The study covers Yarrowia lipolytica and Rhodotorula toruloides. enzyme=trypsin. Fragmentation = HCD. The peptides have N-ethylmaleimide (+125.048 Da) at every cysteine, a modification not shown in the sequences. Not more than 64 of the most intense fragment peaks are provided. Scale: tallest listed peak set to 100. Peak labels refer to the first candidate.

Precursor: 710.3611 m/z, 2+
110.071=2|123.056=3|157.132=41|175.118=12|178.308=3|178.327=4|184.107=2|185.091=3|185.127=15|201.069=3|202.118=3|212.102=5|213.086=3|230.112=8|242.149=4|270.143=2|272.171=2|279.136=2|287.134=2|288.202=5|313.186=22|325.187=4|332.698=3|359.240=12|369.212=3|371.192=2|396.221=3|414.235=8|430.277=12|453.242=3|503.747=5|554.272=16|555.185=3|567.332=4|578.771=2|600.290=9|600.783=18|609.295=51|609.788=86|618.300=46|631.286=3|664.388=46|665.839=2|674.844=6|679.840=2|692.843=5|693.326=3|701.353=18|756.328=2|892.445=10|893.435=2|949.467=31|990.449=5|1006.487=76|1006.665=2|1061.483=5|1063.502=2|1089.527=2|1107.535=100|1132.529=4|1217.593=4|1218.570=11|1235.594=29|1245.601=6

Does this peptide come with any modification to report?
No, nothing to report.

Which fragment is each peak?
| m/z | ion |
|---|---|
| 175.12 | y1 +R |
| 288.20 | y2 +I |
| 359.24 | y3 +A |
| 430.28 | y4 +A |
| 567.33 | y5 +H |
| 664.39 | y6 +P |
| 332.70 | y6++ |
| 892.45 | y7 +C |
| 949.47 | y8 +G |
| 1006.49 | y9 +G |
| 503.75 | y9++ |
| 1107.54 | y10 +T |
| 554.27 | y10++ |
| 1235.59 | y11 +Q |
| 618.30 | y11++ |
| 674.84 | y12++ +I |
| 185.13 | b2 +AI |
| 313.19 | b3 +Q |
| 414.24 | b4 +T |
| 756.33 | b7 +GGC |
| 990.45 | b9 +PH |
| 1061.48 | b10 +A |
| 1132.53 | b11 +A |
| 1245.60 | b12 +I |
| 1089.53 | y10-H2O |
| 1217.59 | y11-H2O |
| 1218.57 | y11-NH3 |
| 609.30 | y11-H2O++ |
| 609.79 | y11-NH3++ |
| 665.84 | y12-H2O++ |
| 396.22 | b4-H2O |
| 453.24 | b5-H2O |
| 157.13 | a2 |
| 701.35 | p-H2O++ |
| 202.12 | QT-CO internal |
| 212.10 | QT-H2O internal |
| 230.11 | QT internal |
| 242.15 | IQ internal |
| 287.13 | QTG internal |
| 110.07 | imm(H) |

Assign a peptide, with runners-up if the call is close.
1. AIQTGGCPHAAIR (99%)

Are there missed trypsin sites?
None were missed.

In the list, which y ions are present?
y1, y2, y3, y4, y5, y6, y7, y8, y9, y10, y11 and y12.